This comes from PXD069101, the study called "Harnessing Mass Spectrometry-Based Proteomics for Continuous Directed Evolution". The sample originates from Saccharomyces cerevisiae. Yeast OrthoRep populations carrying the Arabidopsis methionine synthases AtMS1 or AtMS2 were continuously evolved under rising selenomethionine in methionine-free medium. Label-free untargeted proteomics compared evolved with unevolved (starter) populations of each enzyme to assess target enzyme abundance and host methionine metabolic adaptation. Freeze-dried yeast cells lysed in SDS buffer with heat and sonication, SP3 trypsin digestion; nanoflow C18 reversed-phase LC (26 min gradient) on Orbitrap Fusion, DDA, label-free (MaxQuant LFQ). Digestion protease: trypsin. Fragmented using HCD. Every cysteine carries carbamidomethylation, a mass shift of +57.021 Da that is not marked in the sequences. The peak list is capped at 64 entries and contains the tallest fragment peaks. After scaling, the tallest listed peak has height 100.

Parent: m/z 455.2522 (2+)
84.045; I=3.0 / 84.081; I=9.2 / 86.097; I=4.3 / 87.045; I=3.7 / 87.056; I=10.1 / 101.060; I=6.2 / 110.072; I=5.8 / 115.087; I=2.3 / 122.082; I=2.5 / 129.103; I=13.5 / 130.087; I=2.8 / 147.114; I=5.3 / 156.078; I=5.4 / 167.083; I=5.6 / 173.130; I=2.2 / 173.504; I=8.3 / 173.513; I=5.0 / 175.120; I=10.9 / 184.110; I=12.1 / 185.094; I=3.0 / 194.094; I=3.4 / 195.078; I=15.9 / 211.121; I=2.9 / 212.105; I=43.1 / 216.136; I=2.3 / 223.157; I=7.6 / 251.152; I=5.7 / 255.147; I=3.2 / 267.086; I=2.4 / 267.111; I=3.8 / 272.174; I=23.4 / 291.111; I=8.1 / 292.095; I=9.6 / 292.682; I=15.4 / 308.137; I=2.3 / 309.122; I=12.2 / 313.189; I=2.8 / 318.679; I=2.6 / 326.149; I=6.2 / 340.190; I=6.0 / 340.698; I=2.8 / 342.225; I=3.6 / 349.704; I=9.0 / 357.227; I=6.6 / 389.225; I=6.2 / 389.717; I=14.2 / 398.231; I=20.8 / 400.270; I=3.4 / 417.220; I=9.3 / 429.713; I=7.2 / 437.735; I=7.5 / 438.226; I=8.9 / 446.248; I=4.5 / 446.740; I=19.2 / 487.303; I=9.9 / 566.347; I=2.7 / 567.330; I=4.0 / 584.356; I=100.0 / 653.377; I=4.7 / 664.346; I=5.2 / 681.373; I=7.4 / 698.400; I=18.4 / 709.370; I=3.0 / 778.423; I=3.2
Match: NPNPSKPR
Certainty: high, 99%
Chemical formula: C38H64N14O12 | Cleavages seen: 7 of 7 | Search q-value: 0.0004 | Source protein: Branched-chain-amino-acid aminotransferase, mitochondrial (BAT1, P38891) | Residues: 33-40 | Residues whose order the peaks leave open: none
Fragment annotation: 584.356 -> y5; 212.105 -> b2; 272.174 -> y2; 398.231 -> y7²⁺; 446.740 -> p-NH3²⁺; 698.400 -> y6; 195.078 -> b2-NH3; 292.682 -> y5²⁺; 389.717 -> y7-NH3²⁺; 309.122 -> b3-NH3; 184.110 -> a2; 175.120 -> y1; 87.056 -> a1; 487.303 -> y4; 84.081 -> immonium K-NH3; 349.704 -> y6²⁺; 681.373 -> y6-NH3; 389.225 -> y7-H2O²⁺; 326.149 -> b3; 167.083 -> internal PS-H2O; 446.248 -> p-H2O²⁺; 567.330 -> y5-NH3; 400.270 -> y3; 194.094 -> b2-H2O; 255.147 -> y2-NH3; 778.423 -> y7-NH3; 185.094 -> internal PS; 340.698 -> y6-H2O²⁺; 313.189 -> internal PSK; 566.347 -> y5-H2O; 308.137 -> b3-H2O; 216.136 -> internal SK